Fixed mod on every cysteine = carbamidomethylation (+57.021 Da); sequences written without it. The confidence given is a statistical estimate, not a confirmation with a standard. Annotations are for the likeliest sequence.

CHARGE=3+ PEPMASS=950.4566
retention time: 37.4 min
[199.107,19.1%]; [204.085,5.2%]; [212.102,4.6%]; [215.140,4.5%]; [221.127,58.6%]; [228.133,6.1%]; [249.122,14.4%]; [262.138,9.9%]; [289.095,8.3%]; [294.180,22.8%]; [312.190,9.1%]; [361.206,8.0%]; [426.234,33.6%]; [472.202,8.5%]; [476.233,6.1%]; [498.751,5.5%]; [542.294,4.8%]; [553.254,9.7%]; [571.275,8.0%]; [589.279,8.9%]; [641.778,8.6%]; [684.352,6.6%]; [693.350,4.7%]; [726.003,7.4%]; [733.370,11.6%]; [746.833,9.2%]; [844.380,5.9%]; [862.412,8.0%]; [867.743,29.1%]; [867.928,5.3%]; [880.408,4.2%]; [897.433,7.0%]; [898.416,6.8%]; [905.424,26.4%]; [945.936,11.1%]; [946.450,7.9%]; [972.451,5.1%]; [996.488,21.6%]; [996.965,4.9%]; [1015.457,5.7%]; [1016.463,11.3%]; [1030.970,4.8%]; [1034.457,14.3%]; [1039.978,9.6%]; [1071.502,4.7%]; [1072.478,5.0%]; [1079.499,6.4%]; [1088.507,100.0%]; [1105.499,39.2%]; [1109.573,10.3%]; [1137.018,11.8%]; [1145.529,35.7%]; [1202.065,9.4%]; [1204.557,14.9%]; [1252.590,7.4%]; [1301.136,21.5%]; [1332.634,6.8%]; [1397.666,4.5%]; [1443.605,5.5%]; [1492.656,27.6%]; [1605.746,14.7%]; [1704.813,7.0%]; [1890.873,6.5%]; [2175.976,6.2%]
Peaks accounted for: 262.138: y(2) +DK, 361.206: y(3) +V, 476.233: y(4) +D, 733.370: y(6) +KE, 905.424: y(8) +GD, 1034.457: y(9) +E, 1105.499: y(10) +A, 553.254: y(10)(2+), 1204.557: y(11) +V, 1332.634: y(12) +Q, 1492.656: y(13) +C, 746.833: y(13)(2+), 1605.746: y(14) +I, 1704.813: y(15) +V, 1890.873: y(17) +GE, 945.936: y(17)(2+), 1039.978: y(19)(2+) +ST, 2175.976: y(20) +P, 1088.507: y(20)(2+), 1202.065: y(22)(2+) +IN, 1252.590: y(23)(2+) +T, 1301.136: y(24)(2+) +P, 867.743: y(24)(3+), 249.122: b(2) +TF, 1145.529: b(11), 1016.463: y(9)-H2O, 844.380: y(15)-NH3(2+), 1030.970: y(19)-H2O(2+), 1079.499: y(20)-H2O(2+), 1137.018: y(21)-NH3(2+), 542.294: b(5)-H2O, 221.127: a(2), 199.107: int PT, 212.102: int NP, 215.140: int TI, 228.133: int IN, 289.095: int CQ, 294.180: int PTI-H2O, 312.190: int PTI, 426.234: int PTIN, 472.202: int PSTGE
ID: TFPTINPSTGEVICQVAEGDKEDVDK
Confidence: 99%
Lower-ranked matches: none close
Share of listed intensity explained: 81%
Measured neutral mass: 2848.348 Da
Order not fixed by the main ion series: T1-F2, I5-N6, S8-T9, G10-E11, G19-D20, K21-E22, D25-K26

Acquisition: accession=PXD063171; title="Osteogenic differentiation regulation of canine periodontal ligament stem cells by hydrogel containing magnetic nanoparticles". Organism: Canis lupus lupus. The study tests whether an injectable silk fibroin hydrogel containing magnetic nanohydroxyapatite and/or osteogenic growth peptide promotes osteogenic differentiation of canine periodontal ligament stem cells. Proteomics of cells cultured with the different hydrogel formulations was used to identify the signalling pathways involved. Proteolysis: trypsin. Which instrument? Q Exactive.